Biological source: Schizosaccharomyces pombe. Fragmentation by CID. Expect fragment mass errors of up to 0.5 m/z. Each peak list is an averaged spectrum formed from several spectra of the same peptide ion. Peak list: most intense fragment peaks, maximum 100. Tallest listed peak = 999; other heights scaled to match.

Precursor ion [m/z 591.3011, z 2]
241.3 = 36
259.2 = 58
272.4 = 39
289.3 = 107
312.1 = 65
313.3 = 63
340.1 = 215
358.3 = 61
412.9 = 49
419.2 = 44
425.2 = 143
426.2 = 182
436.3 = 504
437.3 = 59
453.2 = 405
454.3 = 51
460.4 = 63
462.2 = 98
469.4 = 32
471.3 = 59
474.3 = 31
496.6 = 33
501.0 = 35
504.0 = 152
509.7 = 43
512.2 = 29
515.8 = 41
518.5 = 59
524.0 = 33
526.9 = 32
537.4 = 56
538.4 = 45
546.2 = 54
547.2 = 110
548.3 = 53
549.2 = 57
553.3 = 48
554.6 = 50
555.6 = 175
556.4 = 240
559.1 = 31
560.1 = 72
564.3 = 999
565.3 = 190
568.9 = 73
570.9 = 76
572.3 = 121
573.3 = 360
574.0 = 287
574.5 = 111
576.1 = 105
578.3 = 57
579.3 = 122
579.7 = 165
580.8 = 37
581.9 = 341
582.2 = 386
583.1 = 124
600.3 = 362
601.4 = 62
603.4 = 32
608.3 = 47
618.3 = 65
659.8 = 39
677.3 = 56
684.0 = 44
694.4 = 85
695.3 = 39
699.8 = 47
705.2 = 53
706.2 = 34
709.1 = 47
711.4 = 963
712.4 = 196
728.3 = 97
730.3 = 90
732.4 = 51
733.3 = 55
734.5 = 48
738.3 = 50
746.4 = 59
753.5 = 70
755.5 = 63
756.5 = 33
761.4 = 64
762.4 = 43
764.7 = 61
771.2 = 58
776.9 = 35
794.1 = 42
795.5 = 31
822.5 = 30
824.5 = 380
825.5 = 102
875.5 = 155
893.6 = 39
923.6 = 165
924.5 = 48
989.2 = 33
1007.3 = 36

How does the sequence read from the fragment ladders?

With m/z 591.3011 and charge 2+, the precursor has a neutral mass of 1180.588 Da.

y ladder, starting at 19.018 for water plus a proton, read from the C-terminus:
y2 289.3: +270.3 = a gap that fits N + R (order open)
y3 436.3: +147.0 = F
y4 564.3: +128.0 = K/Q
y5 711.4: +147.1 = F
y6 824.5: +113.1 = L/I
y7 923.6: +99.1 = V
Gap from the last y ion to MH+: 258.0 = maybe E + E

b ions in order from the N-terminus, measured from a proton (1.007):
b2 259.2: +258.2 = maybe E + E
b3 358.3: +99.1 = V
b4 471.3: +113.0 = L/I
b5 618.3: +147.0 = F
b6 746.4: +128.1 = K/Q
From: last b ion; to: whole peptide (MH+ - H2O); difference: 417.2 = a stretch that the mass alone does not identify

Combined: {258.2}VLF(K/Q)F{270.3}. These steps give only the mass of each gap. L stands for leucine or isoleucine, which have the same mass.

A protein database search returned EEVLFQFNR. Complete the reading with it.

EE accounts for the 258.2 gap (calc. 258.085).
NR accounts for the 270.3 gap (calc. 270.144).
The peptide's calculated mass is 1180.588 Da.

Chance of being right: 0.99
Labelled peaks: y(4) (564.3); y(5) (711.4); y(3) (436.3); b(4)-H2O (453.2); prec-H2O++ (582.2); y(6) (824.5); b(5)-H2O (600.3); b(3)-H2O (340.1); y(5) M+1 (712.4); y(4) M+1 (565.3); y(7) (923.6); b(7)-H2O (875.5); y(2) (289.3); y(6) M+1 (825.5); y(5)-NH3 (694.4); b(5) (618.3); b(5)-H2O M+1 (601.4); b(3) (358.3); y(3) M+1 (437.3); b(6) (746.4); b(4) (471.3); b(2) (259.2); b(4)-H2O M+1 (454.3); y(7) M+1 (924.5); y(5)-NH3 M+1 (695.3)